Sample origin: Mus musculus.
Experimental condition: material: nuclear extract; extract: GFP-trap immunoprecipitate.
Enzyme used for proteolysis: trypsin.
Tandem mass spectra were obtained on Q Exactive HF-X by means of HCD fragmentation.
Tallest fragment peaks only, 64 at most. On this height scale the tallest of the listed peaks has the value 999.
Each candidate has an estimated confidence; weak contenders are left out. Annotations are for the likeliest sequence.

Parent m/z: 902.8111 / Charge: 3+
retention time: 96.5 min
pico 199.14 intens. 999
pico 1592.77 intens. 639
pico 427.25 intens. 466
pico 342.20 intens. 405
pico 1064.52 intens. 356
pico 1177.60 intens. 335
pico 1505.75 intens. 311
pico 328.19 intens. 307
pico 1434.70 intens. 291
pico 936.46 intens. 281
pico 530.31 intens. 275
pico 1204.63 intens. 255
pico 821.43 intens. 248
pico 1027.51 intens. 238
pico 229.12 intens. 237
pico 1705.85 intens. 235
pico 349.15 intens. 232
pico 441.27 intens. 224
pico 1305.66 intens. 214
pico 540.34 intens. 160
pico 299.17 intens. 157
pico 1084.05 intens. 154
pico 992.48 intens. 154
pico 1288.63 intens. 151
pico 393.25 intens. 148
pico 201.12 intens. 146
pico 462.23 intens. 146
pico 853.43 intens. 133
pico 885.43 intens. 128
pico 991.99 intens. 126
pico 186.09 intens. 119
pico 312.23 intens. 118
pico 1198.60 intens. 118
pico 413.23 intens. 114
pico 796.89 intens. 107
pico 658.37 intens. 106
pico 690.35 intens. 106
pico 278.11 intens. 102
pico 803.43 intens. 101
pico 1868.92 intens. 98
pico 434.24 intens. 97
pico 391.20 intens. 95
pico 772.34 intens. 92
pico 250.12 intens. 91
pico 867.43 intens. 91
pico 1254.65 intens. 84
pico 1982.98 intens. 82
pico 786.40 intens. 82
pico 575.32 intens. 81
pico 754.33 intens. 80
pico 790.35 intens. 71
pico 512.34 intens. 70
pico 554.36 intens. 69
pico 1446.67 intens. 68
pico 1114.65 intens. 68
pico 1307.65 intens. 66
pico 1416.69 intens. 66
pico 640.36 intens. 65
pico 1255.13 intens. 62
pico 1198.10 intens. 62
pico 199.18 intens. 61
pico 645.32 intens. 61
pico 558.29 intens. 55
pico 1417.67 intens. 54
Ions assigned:
| m/z | ion |
|---|---|
| 186.09 | AN internal |
| 199.14 | b2 |
| 201.12 | LS internal |
| 229.12 | LD internal |
| 250.12 | NY-28 internal |
| 278.11 | NY internal |
| 299.17 | LAN internal |
| 312.23 | b3 |
| 328.19 | VLD internal |
| 342.20 | LDI internal |
| 349.15 | ANY internal |
| 391.20 | NYL internal |
| 393.25 | y3 |
| 427.25 | b4 |
| 441.27 | VLDI internal |
| 462.23 | LANY internal |
| 530.31 | y4 |
| 540.34 | b5 |
| 658.37 | y5 |
| 796.89 | y13^2 |
| 821.43 | y6 |
| 853.43 | y14^2 |
| 936.46 | y7 |
| 991.99 | y16^2 |
| 1027.51 | y17^2 |
| 1064.52 | y8 |
| 1084.05 | y18^2 |
| 1114.65 | b10 |
| 1177.60 | y9 |
| 1198.10 | y20^2 |
| 1198.60 | y20^2 13C |
| 1254.65 | y21^2 |
| 1288.63 | y10-17 |
| 1305.66 | y10 |
| 1416.69 | y11-18 |
| 1417.67 | y11-17 |
| 1434.70 | y11 |
| 1505.75 | y12 |
| 1592.77 | y13 |
| 1705.85 | y14 |
| 1868.92 | y15 |
| 1982.98 | y16 |
Rank 1: VVLDILANYLSAEQLQDYQHFVK [99%]
Mass error: +1.8 ppm; Cleavages seen: 19 of 22; Taxon: Mus musculus; Neutral mass: 2705.411 Da